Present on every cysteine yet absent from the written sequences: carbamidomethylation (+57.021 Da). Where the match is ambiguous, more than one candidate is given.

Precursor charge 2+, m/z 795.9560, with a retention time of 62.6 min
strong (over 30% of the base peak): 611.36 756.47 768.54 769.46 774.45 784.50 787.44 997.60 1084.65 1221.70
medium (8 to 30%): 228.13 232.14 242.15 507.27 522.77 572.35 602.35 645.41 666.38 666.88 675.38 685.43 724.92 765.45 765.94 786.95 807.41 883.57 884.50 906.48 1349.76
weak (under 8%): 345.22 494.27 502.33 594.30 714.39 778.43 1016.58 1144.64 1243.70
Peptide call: (+43.01)-VVQHSNVVINLIGR
Confidence: very high
Modifications: carbamylation on the N-terminus
Explained intensity: 57%
Backbone bonds with an ion: 10 of 13
Source protein: NADH dehydrogenase [ubiquinone] 1 alpha subcomplex subunit 9, mitochondrial (NDUFA9, Q16795)
Location: 119-132
Taxon: Homo sapiens
Explained peaks: b2 at 242.15, y3 at 345.22, b4 at 507.27, y5 at 572.35, b5 at 594.30, y11-H2O 2+ at 602.35, y11 2+ at 611.36, y12-H2O 2+ at 666.38, y12-NH3 2+ at 666.88, y12 2+ at 675.38, y6 at 685.43, y13 2+ at 724.92, y7 at 784.50, precursor-H2O 2+ at 786.95, precursor-NH3 2+ at 787.44, b7 at 807.41, y8 at 883.57, b8 at 906.48, y9 at 997.60, y10 at 1084.65, y11 at 1221.70, y12 at 1349.76

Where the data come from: The biological source of the sample is Homo sapiens. Experimental condition: strain: BT-474; material: cultured breast cancer cells; extract: full proteome, hydrophilic strong anion exchange fractionation; fraction: 1. Enzyme: trypsin. The fragmentation method was HCD.